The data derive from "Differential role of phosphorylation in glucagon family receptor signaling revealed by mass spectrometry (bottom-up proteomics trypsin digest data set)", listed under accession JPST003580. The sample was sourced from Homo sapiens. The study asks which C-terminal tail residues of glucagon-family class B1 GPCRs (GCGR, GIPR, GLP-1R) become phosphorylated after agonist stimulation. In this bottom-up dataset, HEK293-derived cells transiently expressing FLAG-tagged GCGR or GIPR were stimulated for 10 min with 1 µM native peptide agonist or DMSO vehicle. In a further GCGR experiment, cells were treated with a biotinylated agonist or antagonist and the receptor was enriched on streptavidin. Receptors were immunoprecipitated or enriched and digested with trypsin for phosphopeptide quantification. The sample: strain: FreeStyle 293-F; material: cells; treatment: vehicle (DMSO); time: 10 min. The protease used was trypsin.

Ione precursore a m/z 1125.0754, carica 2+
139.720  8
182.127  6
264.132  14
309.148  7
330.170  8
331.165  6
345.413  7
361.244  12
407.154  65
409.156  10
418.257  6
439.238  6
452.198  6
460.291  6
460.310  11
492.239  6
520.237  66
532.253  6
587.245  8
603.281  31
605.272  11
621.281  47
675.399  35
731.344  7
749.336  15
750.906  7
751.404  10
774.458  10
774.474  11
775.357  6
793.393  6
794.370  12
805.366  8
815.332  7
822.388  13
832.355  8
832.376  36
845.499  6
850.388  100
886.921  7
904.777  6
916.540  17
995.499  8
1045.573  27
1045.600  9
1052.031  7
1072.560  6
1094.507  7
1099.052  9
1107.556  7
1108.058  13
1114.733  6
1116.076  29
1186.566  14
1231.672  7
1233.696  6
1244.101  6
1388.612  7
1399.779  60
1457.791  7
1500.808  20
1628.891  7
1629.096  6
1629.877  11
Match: ADIVM[+15.9949]TQTPSSVSAAVGGTVTIK
Chance of being right: 0.90
Mods: oxidation on M5; Chemical formula: C95H165N25O35S; Explained intensity: 14%; Cleavages seen: 7 of 22; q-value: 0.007
Peak labels: y3 at 361.244, y4 at 460.310, y7 at 675.399, y8 at 774.474, b7 at 775.357, y9 at 845.499, y10 at 916.540, precursor-H2O++ at 1116.076, y16-NH3 at 1457.791